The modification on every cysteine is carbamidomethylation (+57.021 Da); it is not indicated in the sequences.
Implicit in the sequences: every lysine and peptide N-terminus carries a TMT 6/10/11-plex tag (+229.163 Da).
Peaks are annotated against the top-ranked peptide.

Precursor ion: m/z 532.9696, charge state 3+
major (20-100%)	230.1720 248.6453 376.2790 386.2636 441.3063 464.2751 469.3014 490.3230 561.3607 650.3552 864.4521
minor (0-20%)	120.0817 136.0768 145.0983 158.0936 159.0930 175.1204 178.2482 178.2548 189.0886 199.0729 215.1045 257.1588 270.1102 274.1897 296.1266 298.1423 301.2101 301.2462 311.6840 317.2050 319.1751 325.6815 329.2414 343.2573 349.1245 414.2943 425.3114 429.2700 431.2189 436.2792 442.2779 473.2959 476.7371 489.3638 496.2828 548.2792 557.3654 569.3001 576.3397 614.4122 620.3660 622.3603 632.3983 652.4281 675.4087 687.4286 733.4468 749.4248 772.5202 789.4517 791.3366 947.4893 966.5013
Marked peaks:
y1+	376.2790
y2+	490.3230
y3+	561.3607
y4+	632.3983
y5+	733.4468
b1+	317.2050
b2+	464.2751
b3+	650.3552
b4+	749.4248
b5+	864.4521
y2-NH3+	473.2959
b6-H2O+	947.4893
a2+	436.2792
a3+	622.3603
immonium F	120.0817
immonium W	159.0930
cleaved tag	230.1720
Assignment: SFWVDTAANK
Confidence: firm
Theoretical neutral mass: 1595.8713 Da
Precursor mass error: +9.8 ppm
Matched intensity: 37%
Backbone bonds with an ion: 9 of 9
Source protein: Large ribosomal subunit protein uL23 (rplW, B8G1W8)
Location: 27-36
Organism: Desulfitobacterium hafniense
Measured neutral mass: 1595.887 Da
Specificity: one end was not made by the enzyme

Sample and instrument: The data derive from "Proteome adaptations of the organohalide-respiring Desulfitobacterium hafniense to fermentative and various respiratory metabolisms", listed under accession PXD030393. The sample material stems from Desulfitobacterium hafniense DCB-2. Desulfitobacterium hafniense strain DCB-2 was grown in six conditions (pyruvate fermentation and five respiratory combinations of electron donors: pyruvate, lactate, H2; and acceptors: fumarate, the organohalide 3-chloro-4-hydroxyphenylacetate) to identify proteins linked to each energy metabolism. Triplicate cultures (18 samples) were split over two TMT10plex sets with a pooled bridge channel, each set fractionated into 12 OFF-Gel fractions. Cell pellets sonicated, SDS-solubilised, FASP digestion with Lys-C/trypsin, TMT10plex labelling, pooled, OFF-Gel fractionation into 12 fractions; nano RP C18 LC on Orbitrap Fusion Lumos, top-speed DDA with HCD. Conditions of this sample: strain: DCB-2; material: cells; extract: OFF-Gel peptide fraction; fraction: 06. The enzyme used for digestion was trypsin. Acquisition details: instrument Orbitrap Fusion Lumos, fragmentation HCD.